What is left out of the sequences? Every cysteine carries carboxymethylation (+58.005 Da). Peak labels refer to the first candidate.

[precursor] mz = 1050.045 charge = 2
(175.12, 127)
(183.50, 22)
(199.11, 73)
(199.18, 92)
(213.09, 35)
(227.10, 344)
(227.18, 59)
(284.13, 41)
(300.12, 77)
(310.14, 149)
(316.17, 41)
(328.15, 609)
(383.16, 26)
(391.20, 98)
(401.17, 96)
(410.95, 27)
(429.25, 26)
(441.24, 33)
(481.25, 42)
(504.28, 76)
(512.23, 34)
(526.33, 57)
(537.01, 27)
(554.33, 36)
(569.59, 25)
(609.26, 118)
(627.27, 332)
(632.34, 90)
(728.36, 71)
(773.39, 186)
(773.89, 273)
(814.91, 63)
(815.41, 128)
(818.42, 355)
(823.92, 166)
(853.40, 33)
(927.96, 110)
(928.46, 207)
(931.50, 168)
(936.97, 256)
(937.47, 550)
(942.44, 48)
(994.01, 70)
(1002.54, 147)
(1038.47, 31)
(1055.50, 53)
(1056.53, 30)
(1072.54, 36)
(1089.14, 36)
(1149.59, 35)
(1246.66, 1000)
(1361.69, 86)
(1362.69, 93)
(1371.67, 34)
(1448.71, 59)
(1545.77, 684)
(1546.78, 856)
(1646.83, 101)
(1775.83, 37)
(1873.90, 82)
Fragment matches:
mz,ion
1246.66,y10+
1546.78,y13+ isotope
1545.77,y13+
328.15,PET internal
937.47,y16++ isotope
818.42,y6+
227.10,PE internal
627.27,PETPSD internal
773.89,y13++ isotope
936.97,y16++
928.46,y16-NH3++
773.39,y13++
931.50,y7+
823.92,y14++
310.14,PET-H2O internal
1002.54,y8+
815.41,y14-NH3++
175.12,y1+
927.96,y16-H2O++
1646.83,y14+
391.20,y3+
401.17,TPSD internal
1362.69,y11+ isotope
199.18,a2+
632.34,y5+
1361.69,y11+
300.12,PSD internal
504.28,y4+
199.11,TP internal
814.91,y14-H2O++
1448.71,y12+
227.18,b2+
526.33,a5+
316.17,PFA internal
554.33,b5+
213.09,DP internal
512.23,PETPS internal
441.24,LPET internal
429.25,PFAI internal
Matches:
  LLPETPSDPFAIWQITDR (confidence 0.99)
Mods: none
Monoisotopic mass: 2098.0735 Da
Intensity explained: 90%
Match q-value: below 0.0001

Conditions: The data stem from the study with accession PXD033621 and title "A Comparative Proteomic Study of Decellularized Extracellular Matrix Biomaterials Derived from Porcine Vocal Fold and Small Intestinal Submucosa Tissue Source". The sample material stems from Sus scrofa. The sample: material: vocal fold; treatment: decellularized. The proteins were cleaved with trypsin. What were the spectra measured on? Orbitrap Fusion.